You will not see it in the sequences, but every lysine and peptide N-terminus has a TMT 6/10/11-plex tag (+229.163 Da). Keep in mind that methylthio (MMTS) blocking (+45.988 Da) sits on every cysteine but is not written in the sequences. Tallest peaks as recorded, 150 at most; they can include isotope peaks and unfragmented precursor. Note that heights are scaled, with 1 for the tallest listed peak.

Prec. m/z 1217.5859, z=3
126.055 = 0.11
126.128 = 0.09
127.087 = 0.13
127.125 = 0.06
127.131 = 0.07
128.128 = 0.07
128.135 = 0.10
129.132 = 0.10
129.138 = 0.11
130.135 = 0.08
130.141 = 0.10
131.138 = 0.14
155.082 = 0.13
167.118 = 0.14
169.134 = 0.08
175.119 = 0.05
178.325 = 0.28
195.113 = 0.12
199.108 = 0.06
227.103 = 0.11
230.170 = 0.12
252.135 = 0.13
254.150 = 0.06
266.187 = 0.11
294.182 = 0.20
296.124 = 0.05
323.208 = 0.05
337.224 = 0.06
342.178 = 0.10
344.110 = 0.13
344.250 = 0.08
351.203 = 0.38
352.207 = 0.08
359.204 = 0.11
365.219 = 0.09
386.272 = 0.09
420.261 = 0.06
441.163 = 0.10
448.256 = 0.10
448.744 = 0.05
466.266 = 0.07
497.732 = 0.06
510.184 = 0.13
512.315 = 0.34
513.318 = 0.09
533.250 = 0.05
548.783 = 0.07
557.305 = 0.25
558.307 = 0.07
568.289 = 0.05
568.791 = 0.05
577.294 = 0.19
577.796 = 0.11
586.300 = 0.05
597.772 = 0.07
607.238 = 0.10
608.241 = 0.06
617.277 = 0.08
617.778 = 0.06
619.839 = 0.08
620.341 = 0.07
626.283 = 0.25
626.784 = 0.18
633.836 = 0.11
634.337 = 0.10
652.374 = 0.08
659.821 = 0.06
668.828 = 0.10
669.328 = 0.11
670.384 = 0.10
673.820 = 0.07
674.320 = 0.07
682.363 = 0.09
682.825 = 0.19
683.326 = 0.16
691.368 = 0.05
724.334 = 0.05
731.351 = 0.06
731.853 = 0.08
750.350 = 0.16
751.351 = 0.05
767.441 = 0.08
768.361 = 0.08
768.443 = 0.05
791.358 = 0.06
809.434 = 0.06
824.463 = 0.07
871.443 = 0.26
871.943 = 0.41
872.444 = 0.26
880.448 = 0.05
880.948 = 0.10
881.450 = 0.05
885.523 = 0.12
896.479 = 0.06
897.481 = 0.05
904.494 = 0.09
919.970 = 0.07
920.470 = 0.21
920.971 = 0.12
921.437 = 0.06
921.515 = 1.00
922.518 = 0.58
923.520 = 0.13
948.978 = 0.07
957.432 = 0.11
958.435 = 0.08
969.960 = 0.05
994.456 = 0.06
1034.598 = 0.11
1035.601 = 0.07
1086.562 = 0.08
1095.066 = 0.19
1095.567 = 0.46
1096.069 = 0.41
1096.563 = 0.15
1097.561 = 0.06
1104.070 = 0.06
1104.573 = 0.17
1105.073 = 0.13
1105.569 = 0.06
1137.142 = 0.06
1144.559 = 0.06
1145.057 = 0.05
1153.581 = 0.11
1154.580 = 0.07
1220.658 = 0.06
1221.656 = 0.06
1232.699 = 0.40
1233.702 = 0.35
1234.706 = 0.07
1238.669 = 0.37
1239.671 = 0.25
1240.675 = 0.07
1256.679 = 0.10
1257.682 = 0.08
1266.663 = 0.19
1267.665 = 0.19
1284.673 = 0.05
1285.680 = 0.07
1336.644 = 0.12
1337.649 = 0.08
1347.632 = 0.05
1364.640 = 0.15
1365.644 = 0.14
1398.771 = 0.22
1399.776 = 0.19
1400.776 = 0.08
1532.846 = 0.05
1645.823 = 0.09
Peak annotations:
m/z 126.128: reporter
m/z 127.087: internal GP-CO
m/z 127.125: reporter
m/z 127.131: reporter
m/z 128.128: reporter
m/z 128.135: reporter
m/z 129.132: reporter
m/z 129.138: reporter
m/z 130.135: reporter
m/z 130.141: reporter
m/z 131.138: reporter
m/z 155.082: internal GP
m/z 167.118: internal PP-CO
m/z 175.119: y1
m/z 195.113: internal PP
m/z 199.108: internal TP
m/z 227.103: internal PE
m/z 230.170: tag ion
m/z 252.135: internal GPP
m/z 254.150: internal PVG
m/z 294.182: internal PPV
m/z 342.178: y3-NH3
m/z 344.110: internal PPC
m/z 351.203: internal PPVG
m/z 352.207: internal PPVG M+1
m/z 359.204: y3
m/z 365.219: internal GLPP
m/z 386.272: b1
m/z 441.163: internal PPPC
m/z 448.256: internal PPVGP
m/z 448.744: b7-H3PO4(2+)
m/z 466.266: internal PTLPG
m/z 497.732: b7(2+)
m/z 512.315: b3-H3PO4
m/z 513.318: b3-H3PO4 M+1
m/z 533.250: b8(2+)
m/z 548.783: b9-H3PO4(2+)
m/z 557.305: y5
m/z 558.307: y5 M+1
m/z 577.294: b10-H3PO4(2+)
m/z 577.796: b10-H3PO4(2+) M+1
m/z 597.772: b9(2+)
m/z 617.277: b10-H2O(2+)
m/z 617.778: b10-H2O(2+) M+1
m/z 626.283: b10(2+)
m/z 626.784: b10(2+) M+1
m/z 633.836: b11-H3PO4(2+)
m/z 634.337: b11-H3PO4(2+) M+1
m/z 652.374: y6-H2O
m/z 670.384: y6
m/z 673.820: b11-H2O(2+)
m/z 674.320: b11-H2O(2+) M+1
m/z 682.363: b12-H3PO4(2+)
m/z 682.825: b11(2+)
m/z 683.326: b11(2+) M+1
m/z 731.351: b12(2+)
m/z 731.853: b12(2+) M+1
m/z 750.350: b5-H2O
m/z 751.351: b5-H2O M+1
m/z 767.441: y7
m/z 768.361: b5
m/z 768.443: y7 M+1
m/z 824.463: y8
m/z 871.443: y17-H3PO4(2+)
m/z 871.943: y17-H3PO4(2+) M+1
m/z 872.444: y17-H3PO4(2+) M+2
m/z 896.479: b7-H3PO4
m/z 897.481: b7-H3PO4 M+1
m/z 904.494: y9-NH3
m/z 919.970: y18-H3PO4(2+)
m/z 921.515: y9
m/z 922.518: y9 M+1
m/z 923.520: y9 M+2
m/z 994.456: b7
m/z 1034.598: y10
m/z 1035.601: y10 M+1
m/z 1095.066: y22-H3PO4(2+)
m/z 1095.567: y22-H3PO4(2+) M+1
m/z 1096.069: y22-H3PO4(2+) M+2
m/z 1096.563: y22-H3PO4(2+) M+3
m/z 1153.581: b10-H3PO4
m/z 1154.580: b10-H3PO4 M+1
m/z 1232.699: y12
m/z 1233.702: y12 M+1
m/z 1234.706: y12 M+2
m/z 1266.663: b11-H3PO4
m/z 1267.665: b11-H3PO4 M+1
m/z 1336.644: a11
m/z 1337.649: a11 M+1
m/z 1364.640: b11
m/z 1365.644: b11 M+1
m/z 1398.771: y14-H3PO4
m/z 1399.776: y14-H3PO4 M+1
m/z 1400.776: y14-H3PO4 M+2
Peptide: RGS[+79.9663]GTPEAEGLPPVGPPPCPS[+79.9663]PTLPGPLPTPSR [leaning] / RGSGT[+79.9663]PEAEGLPPVGPPPCPS[+79.9663]PTLPGPLPTPSR [doubtful]
Taxon: Mus musculus
Observed mass: 3649.736 Da

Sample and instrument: Origin (species): Mus musculus. Recorded for this sample: strain: C57BL/6J; material: quadriceps muscle; extract: TiO2 phosphopeptide enrichment (acetyl-lysine flow-through); sex: male; mixed groups: young, aged, aged + Corylin, pooled reference. The enzyme used for digestion was trypsin. The mass spectrometer was Orbitrap Fusion Lumos.